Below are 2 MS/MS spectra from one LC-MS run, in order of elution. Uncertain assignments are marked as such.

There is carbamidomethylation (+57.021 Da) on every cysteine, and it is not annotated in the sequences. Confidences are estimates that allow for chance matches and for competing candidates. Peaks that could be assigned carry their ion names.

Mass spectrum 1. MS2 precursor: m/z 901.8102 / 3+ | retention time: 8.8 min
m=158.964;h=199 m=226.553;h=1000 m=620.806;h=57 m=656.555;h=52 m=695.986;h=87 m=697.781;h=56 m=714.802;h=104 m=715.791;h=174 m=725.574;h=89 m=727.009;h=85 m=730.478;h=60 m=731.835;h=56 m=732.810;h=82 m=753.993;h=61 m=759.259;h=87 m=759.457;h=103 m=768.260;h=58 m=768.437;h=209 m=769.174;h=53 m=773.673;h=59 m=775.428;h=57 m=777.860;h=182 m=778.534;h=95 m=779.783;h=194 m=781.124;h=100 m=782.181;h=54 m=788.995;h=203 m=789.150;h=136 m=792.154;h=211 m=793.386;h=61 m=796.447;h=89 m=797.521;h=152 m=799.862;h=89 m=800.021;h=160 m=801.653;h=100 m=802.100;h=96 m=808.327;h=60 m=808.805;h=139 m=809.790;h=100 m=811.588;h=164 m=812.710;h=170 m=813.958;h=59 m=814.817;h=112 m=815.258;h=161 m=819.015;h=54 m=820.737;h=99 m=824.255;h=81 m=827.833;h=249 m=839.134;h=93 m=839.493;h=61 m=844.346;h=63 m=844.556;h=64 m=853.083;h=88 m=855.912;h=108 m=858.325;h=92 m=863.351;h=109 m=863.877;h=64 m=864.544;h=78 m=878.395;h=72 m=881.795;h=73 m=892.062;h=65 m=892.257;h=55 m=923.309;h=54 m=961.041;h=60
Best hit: unidentified
Neutral mass: 2702.409 Da

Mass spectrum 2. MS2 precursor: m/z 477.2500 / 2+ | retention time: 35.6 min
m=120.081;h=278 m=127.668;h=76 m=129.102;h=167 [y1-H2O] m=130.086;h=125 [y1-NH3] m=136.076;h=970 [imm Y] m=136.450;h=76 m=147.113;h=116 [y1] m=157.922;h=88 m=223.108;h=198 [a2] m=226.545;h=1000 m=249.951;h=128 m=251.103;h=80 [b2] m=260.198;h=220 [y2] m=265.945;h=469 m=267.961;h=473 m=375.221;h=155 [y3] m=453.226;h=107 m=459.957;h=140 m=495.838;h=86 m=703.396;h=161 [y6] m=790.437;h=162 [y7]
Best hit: YSTNIDLK
Match confidence: very likely
Chemical formula: C42H68N10O15 | Calculated monoisotopic mass: 952.4866 Da | Error: -1.2 ppm | Matched intensity: 45% | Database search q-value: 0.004 | Organism: Fervidobacterium gondwanense | Neutral mass: 952.485 Da

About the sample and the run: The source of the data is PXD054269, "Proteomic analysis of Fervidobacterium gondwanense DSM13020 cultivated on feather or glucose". Source organism: Fervidobacterium gondwanense DSM 13020. The study asks which enzymes thermophilic Fervidobacterium strains use to degrade feather keratin, comparing cells grown on chicken feather or glucose as sole carbon source. This dataset covers the non-keratinolytic strain F. gondwanense DSM 13020, used as a negative control, with both cellular proteome and exoproteome analysed by label-free shotgun proteomics. Sample conditions: strain: DSM 13020; genome: CP126501. Digestion enzyme: trypsin. Mass spectrometer: Orbitrap Exploris 480.